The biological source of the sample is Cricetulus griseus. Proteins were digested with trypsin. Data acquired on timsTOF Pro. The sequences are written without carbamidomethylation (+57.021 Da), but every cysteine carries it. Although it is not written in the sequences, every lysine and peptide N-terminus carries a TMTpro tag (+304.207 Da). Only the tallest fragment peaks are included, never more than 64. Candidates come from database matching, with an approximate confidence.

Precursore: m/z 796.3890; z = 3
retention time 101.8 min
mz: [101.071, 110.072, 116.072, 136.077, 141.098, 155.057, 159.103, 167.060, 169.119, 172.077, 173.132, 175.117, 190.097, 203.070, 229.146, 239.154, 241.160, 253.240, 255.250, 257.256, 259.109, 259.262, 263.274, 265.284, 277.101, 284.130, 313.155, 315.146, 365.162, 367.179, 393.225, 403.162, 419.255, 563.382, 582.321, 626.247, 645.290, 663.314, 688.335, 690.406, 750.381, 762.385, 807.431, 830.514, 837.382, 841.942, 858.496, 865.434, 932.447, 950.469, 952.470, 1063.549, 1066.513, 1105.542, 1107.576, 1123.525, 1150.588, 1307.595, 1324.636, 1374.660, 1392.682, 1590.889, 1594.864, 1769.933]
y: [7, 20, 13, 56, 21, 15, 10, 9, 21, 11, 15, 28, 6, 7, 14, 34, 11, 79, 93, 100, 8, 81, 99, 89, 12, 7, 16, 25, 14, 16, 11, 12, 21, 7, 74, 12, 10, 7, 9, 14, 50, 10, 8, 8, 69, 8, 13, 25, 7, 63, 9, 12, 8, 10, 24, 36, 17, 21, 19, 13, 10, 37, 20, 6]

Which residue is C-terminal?
Residue: arginine (R).

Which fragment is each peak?
175.117 = y1 +R, 393.225 = y3 +AF, 837.382 = y7, 950.469 = y8 +L, 1063.549 = y9 +L, 1150.588 = y10 +S, 419.255 = b1 +N, 582.321 = b2 +Y, 865.434 = b5 +PAD, 952.470 = b6 +S, 1066.513 = b7 +N, 1123.525 = b8 +G, 932.447 = y8-H2O, 1307.595 = b10-NH3, 101.071 = imm. Q, 136.077 = imm. Y

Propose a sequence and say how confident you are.
NYPADSNGNSLLSNQDAFR (prob. 99%)

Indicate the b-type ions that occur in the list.
b1, b2, b5, b6, b7 and b8.

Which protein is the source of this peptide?
IRF4-binding protein (Def6, A0A9J7KDS9), residues 106 to 124 (not unique: other genes encoding it, 1).